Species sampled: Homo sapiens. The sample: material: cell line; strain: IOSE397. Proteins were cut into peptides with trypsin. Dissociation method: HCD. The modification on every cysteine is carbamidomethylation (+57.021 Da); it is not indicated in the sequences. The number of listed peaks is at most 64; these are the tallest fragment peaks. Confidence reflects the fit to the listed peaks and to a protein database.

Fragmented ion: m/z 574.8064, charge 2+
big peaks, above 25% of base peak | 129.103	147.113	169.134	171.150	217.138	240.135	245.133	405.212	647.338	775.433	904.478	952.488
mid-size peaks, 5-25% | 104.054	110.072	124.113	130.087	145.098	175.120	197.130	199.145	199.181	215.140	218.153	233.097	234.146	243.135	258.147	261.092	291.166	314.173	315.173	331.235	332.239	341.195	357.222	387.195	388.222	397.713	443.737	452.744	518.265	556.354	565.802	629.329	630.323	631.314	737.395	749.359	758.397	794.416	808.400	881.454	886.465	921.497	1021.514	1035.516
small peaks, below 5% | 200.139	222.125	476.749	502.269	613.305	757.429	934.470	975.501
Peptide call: LMEKEINGSK (99%)
Modifications: none
Elemental formula: C48H85N13O17S
Precursor error: +6.6 ppm
Intensity explained: 63%
Protein match: Atlastin-3 (ATL3, Q6DD88)
Organism: Homo sapiens
Measured neutral mass: 1147.598 Da
Stretches of unproven order: none
Annotation: [(104.05, "immonium M"), (129.10, "y1-H2O"), (130.09, "y1-NH3"), (147.11, "y1"), (215.14, "EI-CO internal"), (217.14, "a2"), (233.10, "ME-CO internal"), (234.15, "y2"), (240.14, "EK-H2O internal"), (243.14, "EI internal"), (245.13, "b2"), (258.15, "EK internal"), (261.09, "ME internal"), (291.17, "y3"), (387.20, "y4-H2O"), (388.22, "y7++"), (405.21, "y4"), (443.74, "y8-H2O++"), (452.74, "y8++"), (502.27, "b4"), (518.27, "y9++"), (565.80, "p-H2O++"), (613.31, "b5-H2O"), (629.33, "y6-H2O"), (631.31, "b5"), (647.34, "y6"), (757.43, "y7-H2O"), (775.43, "y7"), (886.47, "y8-H2O"), (904.48, "y8"), (1035.52, "y9")]